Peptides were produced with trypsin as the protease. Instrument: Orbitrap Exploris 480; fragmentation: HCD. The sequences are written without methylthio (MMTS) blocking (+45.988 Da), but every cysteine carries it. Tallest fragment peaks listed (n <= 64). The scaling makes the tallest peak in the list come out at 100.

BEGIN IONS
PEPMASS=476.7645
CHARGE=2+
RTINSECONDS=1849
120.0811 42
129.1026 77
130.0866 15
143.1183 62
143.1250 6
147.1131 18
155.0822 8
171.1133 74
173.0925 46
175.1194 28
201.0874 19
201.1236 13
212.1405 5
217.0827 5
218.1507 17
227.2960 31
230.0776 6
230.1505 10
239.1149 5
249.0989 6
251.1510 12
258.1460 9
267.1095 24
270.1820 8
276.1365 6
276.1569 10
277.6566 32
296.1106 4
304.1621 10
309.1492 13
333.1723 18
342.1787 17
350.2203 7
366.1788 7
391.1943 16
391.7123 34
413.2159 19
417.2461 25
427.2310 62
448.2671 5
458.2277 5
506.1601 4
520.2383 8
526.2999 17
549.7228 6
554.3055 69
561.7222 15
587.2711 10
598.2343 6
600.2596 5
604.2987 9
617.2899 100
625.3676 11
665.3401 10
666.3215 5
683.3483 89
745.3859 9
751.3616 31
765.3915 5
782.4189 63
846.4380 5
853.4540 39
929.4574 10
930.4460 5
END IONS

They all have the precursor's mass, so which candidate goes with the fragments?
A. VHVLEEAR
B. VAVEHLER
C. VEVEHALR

B

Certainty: probable, 85%
Not ruled out: VAVEHEIR - unlikely, 15%
Annotated peaks, taking the likeliest candidate: y5 = 683.3483; b2 = 171.1133; y4 = 554.3055; y6 = 782.4189; y7^2+ = 427.2310; a2 = 143.1183; y7 = 853.4540; y6^2+ = 391.7123; y4^2+ = 277.6566; y1 = 175.1194; y3 = 417.2461; internal EH = 267.1095; y5-18^2+ = 333.1723; y5^2+ = 342.1787; internal HL = 251.1510; y5-18 = 665.3401; y2 = 304.1621; b3 = 270.1820; internal VEH = 366.1788; internal EH-18 = 249.0989; internal EH-28 = 239.1149; y6-17 = 765.3915; y5-17 = 666.3215